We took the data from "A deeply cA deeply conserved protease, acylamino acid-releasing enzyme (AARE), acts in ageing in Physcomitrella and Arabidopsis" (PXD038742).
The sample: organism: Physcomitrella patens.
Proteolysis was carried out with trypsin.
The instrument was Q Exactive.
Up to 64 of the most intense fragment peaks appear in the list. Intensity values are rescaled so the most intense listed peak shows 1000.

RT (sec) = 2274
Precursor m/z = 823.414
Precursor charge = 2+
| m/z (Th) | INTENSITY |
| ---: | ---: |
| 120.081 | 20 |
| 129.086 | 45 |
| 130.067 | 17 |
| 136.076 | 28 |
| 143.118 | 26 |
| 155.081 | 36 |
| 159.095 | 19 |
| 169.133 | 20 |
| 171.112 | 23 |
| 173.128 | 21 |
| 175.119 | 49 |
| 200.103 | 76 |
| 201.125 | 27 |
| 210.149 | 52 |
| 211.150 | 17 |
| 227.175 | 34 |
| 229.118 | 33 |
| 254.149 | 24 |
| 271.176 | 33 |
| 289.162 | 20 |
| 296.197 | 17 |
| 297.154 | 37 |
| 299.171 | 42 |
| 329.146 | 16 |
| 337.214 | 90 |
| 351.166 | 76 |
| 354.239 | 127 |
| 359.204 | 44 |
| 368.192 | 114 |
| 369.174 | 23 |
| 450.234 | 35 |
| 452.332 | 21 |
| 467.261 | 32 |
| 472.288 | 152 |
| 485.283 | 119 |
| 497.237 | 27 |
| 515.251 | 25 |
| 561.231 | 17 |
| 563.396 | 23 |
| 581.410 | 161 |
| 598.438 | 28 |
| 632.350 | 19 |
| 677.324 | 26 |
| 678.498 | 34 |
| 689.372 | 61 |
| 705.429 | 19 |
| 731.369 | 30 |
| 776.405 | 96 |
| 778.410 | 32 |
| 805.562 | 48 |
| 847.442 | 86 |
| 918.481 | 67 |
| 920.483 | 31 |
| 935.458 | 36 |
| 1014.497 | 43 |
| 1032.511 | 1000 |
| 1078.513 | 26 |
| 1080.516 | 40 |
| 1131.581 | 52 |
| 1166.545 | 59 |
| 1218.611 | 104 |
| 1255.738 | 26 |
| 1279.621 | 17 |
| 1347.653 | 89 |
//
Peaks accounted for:
y1 +R 175.119
y3 +PS 359.204
y4 +L 472.288
y7 +SGD 731.369
y9 +GF 935.458
y10 +P 1032.511
y11 +V 1131.581
y12 +S 1218.611
y13 +E 1347.653
b3 +GAA 200.103
b4 +V 299.171
b6 +ES 515.251
y10-18 1014.497
b6-18 497.237
a4 271.176
internal-AV-28 143.118
internal-PG 155.081
internal-AV 171.112
internal-VE-28 201.125
internal-VE 229.118
internal-VPG 254.149
internal-PGFSGD 561.231
immonium F 120.081
Best hit: GAAVESVPGFSGDLPSR
Estimated probability: 99%
Mods: none
Elemental formula: C71H112N20O25
Monoisotopic mass: 1644.8107 Da
Intensity explained: 52%
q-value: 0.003
Observed mass: 1644.813 Da
Residues the ladder does not order: G1-A3, G9-F10, S11-D13, P15-S16